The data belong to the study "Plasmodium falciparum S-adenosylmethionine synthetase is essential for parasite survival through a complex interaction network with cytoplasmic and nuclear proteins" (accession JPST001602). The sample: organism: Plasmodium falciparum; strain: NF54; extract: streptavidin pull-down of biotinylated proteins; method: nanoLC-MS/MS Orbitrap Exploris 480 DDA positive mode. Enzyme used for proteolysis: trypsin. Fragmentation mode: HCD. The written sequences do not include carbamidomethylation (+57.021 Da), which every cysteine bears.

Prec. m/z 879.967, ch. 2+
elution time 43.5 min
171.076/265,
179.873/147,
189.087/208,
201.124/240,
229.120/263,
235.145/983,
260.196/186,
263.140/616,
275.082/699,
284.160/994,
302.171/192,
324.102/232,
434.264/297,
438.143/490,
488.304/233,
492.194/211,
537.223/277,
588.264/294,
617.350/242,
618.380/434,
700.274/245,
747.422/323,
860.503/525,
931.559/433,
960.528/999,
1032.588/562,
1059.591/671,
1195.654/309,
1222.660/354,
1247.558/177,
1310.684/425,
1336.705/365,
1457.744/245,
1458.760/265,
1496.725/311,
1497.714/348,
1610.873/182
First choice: STLFDYTAIEALTSVK
Estimated confidence: near certain
Competing matches: nothing close
Modified residues: none
Matched intensity: 37%
Cleavages seen: 10 of 15
Stretches of unproven order: S1-T2, A11-L12, T13-K16
Ions assigned:
| m/z | ion |
|---|---|
| 284.160 | b3-H2O |
| 1032.588 | y10 |
| 860.503 | y8 |
| 618.380 | y6 |
| 931.559 | y9 |
| 1310.684 | y12 |
| 747.422 | y7 |
| 1195.654 | y11 |
| 434.264 | y4 |
| 171.076 | b2-H2O |
| 1457.744 | y13 |
| 189.087 | b2 |
| 302.171 | b3 |